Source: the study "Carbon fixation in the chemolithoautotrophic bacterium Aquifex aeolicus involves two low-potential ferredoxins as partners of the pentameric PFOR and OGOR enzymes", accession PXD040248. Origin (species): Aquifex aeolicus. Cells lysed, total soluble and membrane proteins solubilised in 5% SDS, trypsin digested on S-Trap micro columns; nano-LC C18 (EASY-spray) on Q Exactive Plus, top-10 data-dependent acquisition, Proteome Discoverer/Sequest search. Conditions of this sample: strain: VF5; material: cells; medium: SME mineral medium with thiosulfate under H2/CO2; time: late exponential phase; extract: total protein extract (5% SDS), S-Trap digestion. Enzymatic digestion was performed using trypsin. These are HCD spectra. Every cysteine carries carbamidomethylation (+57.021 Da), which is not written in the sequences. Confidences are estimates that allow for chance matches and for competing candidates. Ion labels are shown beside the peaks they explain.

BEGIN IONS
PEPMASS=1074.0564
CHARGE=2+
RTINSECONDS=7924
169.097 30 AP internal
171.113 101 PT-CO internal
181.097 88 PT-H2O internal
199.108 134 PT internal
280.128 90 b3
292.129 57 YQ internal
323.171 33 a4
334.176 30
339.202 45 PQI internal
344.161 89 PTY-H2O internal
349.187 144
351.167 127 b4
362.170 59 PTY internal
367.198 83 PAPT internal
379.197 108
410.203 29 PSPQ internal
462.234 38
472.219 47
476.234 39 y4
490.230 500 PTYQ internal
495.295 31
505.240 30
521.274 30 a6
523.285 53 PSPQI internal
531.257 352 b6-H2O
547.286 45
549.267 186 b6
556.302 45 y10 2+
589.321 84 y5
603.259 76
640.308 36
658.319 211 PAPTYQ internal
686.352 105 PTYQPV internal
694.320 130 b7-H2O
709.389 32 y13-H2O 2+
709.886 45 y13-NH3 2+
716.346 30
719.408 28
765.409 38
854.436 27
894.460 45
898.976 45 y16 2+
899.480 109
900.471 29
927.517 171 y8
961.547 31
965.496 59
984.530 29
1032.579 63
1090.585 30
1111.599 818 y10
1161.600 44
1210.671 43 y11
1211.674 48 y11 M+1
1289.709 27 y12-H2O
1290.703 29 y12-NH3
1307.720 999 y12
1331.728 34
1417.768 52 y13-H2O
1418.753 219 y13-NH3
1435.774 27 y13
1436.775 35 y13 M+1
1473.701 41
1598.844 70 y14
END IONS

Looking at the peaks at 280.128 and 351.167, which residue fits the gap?
That is a gap of 71.039, so it matches alanine (A) (residue mass 71.037).

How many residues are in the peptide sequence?
The peptide is 20 residues long.

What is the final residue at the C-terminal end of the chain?
K (lysine).

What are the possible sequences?
  [Gln->pyro-Glu]-QAPAPTYQPVPSPQILEEAK	99%

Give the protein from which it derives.
Ribonuclease Y (rny, O67622), residues 28 to 47.

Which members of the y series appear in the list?
y4, y5, y8, y10, y11, y12, y13, y14 and y16.

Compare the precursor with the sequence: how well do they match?
The error is +1.7 ppm, given a calculated m/z of 1074.0546.